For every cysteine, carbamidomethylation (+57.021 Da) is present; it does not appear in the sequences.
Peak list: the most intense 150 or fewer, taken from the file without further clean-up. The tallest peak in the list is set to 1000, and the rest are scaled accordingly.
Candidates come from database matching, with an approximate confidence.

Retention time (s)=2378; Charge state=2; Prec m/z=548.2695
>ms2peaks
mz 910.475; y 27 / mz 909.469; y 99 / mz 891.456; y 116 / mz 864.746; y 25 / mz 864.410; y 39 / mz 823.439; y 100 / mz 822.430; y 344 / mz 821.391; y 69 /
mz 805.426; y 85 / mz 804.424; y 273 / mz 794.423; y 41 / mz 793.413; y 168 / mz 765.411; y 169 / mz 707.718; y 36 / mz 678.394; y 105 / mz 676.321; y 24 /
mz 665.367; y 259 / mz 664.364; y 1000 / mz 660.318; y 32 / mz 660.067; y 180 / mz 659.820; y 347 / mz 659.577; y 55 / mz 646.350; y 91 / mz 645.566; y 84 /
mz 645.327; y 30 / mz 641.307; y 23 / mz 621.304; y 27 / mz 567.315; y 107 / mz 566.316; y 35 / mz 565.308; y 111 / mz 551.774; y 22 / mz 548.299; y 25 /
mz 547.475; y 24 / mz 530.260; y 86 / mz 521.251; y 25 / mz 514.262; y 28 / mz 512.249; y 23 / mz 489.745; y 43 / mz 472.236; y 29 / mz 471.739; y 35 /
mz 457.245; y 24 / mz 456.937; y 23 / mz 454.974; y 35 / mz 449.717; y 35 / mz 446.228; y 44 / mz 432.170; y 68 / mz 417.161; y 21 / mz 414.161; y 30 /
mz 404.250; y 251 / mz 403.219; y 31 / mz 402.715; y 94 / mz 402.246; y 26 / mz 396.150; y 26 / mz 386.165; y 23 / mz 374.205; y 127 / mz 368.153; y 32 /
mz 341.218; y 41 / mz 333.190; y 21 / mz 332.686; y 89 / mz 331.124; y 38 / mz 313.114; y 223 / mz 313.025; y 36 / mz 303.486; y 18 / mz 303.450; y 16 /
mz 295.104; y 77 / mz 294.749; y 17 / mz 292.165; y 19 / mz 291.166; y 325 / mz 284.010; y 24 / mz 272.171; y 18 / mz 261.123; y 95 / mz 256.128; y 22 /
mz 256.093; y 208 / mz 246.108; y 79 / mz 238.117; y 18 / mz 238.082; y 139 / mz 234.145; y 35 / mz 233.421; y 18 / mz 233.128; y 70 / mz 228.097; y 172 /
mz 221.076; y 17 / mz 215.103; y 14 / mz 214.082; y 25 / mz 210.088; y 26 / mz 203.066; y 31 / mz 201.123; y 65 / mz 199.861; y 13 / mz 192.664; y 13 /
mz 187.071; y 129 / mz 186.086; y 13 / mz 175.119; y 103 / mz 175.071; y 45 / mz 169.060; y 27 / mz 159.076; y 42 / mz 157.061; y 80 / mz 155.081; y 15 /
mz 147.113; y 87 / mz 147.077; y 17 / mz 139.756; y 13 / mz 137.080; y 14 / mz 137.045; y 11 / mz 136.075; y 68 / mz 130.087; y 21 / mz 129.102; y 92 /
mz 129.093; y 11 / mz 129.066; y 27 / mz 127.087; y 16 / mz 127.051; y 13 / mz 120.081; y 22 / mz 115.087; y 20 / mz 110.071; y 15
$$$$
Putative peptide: [Acetyl]-GSSGTPYLGSK
ID confidence: 99%
Elemental formula: C47H74N12O18
Mass error: +0.0 ppm
Observed mass: 1094.524 Da
Annotation: y1-H2O at 129.102, y1-NH3 at 130.087, imm. Y at 136.075, imm. Y iso1 at 137.080, internal SS-CO at 147.077, y1 at 147.113, internal SS-H2O at 157.061, a2 at 159.076, b2-H2O at 169.060, internal SS at 175.071, b2 at 187.071, internal PY-CO at 233.128, y2 at 234.145, internal GTP-H2O at 238.117, a3 at 246.108, b3-H2O at 256.093, internal GTP at 256.128, internal PY at 261.123, y3 at 291.166, b4-H2O at 313.114, b4 at 331.124, y6^2+ at 332.686, y6^2+ iso1 at 333.190, y7-H2O^2+ at 374.205, y8-H2O^2+ at 402.715, y8-H2O^2+ iso1 at 403.219, y4 at 404.250, b5-H2O at 414.161, b5 at 432.170, y9-H2O^2+ at 446.228, y10-H2O^2+ at 489.745, y5 at 567.315, y6-H2O at 646.350, y6 at 664.364, y6 iso1 at 665.367, y7 at 765.411, y8-H2O at 804.424, y8-H2O iso1 at 805.426, y8 at 822.430, y8 iso1 at 823.439, y9-H2O at 891.456, y9 at 909.469, y9 iso1 at 910.475

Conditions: This one is from Homo sapiens. Frag. method: HCD.